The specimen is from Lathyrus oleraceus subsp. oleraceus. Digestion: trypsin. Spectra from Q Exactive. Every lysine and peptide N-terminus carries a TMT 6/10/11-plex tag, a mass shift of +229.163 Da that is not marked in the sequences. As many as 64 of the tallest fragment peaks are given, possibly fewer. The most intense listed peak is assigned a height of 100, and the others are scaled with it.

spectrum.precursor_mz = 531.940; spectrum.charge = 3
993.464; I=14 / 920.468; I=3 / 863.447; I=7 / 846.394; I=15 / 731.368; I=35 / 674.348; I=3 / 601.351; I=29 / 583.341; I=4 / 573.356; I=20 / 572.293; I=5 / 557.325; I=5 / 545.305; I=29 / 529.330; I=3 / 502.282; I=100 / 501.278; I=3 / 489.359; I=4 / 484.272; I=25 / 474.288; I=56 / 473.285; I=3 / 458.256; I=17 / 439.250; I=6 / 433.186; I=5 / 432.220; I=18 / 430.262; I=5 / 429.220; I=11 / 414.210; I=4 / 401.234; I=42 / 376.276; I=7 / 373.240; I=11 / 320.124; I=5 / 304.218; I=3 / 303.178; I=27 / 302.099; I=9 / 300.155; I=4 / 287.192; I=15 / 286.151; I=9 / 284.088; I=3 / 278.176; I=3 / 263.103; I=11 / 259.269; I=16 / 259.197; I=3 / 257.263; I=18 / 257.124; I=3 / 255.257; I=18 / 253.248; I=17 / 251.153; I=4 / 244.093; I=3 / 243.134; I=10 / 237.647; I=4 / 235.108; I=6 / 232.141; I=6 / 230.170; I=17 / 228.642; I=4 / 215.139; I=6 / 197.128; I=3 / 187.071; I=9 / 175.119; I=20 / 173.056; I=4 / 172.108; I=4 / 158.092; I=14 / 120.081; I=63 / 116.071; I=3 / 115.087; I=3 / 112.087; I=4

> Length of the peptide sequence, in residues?
Number of residues: 13.

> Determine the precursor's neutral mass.
1592.798 Da, where the mass equals 3 times (m/z − 1.00728).

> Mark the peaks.
ion	m/z
imm R-NH3	112.087
imm F	120.081
y1-NH3	158.092
DG internal	173.056
y1	175.119
GE internal	187.071
EL-CO internal	215.139
whole tag	230.170
y2	232.141
FD-CO internal	235.108
EL internal	243.134
a1	259.197
FD internal	263.103
DGE-H2O internal	284.088
y3-NH3	286.151
b1	287.192
GEL internal	300.155
DGE internal	302.099
y3	303.178
FDG internal	320.124
a2	373.240
b2	401.234
y4-H2O	414.210
y4	432.220
a3	474.288
b3-H2O	484.272
b3	502.282
y5	545.305
a4	573.356
b4-H2O	583.341
b4	601.351
y6	674.348
y7	731.368
y8	846.394
b6	863.447
b7	920.468
y9	993.464

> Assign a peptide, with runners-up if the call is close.
GNTVFDGELEAGR [99%]

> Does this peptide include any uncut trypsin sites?
None present.

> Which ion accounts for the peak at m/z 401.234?
Ion: b2. m/z: 401.234. Corresponds to the first 2 residues (GN), charge 1+.